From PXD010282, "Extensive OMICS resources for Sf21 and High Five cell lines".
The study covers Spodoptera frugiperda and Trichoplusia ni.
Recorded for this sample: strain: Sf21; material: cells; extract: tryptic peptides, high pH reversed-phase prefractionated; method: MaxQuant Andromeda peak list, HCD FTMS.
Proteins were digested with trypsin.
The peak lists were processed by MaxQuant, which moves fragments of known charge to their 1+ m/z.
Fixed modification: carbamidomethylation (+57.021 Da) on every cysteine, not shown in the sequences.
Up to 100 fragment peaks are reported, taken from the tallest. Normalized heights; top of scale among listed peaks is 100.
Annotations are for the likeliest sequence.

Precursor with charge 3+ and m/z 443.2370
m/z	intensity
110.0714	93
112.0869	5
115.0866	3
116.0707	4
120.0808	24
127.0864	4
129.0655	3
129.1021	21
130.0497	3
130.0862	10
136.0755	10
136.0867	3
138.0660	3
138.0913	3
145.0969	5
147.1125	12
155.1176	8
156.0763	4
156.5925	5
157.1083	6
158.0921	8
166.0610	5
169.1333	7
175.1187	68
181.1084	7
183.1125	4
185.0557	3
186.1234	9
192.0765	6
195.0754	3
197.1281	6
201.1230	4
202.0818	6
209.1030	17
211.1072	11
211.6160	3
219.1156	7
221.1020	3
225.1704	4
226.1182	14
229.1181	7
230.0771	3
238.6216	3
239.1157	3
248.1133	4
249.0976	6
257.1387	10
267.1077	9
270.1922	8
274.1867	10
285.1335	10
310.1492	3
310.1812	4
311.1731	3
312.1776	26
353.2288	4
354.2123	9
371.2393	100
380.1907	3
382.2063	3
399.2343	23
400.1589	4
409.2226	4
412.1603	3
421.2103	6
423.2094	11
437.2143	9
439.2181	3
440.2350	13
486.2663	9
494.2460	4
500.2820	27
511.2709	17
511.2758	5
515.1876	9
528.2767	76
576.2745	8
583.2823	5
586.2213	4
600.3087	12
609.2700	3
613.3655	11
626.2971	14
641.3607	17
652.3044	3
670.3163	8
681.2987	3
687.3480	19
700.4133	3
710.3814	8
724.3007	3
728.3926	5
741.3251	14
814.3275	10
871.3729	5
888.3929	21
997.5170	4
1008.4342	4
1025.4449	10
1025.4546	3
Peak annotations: {"y1 +R": 175.1187, "y2 +V": 274.1867, "y3 +P": 371.2393, "y3^2": 186.1234, "y4 +D": 486.2663, "y5 +N": 600.3087, "b2 +RL": 270.1922, "b3 +E": 399.2343, "b4 +E": 528.2767, "b5 +L": 641.3607, "b6 +S": 728.3926, "y1-H2O": 157.1083, "y1-NH3": 158.0921, "y3-H2O": 353.2288, "y3-NH3": 354.2123, "y5-NH3": 583.2823, "y6-NH3": 670.3163, "b2-NH3^2": 127.0864, "b3-NH3": 382.2063, "b5-H2O^2": 312.1776, "b6-H2O": 710.3814, "a4": 500.2820, "a5": 613.3655, "imm R-NH3": 112.0869}
Sequence: RLEELSNDPVR
Assignment confidence: high
Next best: none
Modifications: none
Theoretical neutral mass: 1326.6892 Da
Mass error: -0.0 ppm
Explained intensity: 43%
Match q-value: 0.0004
Observed mass: 1326.689 Da
Residues the ladder does not order: R1-L2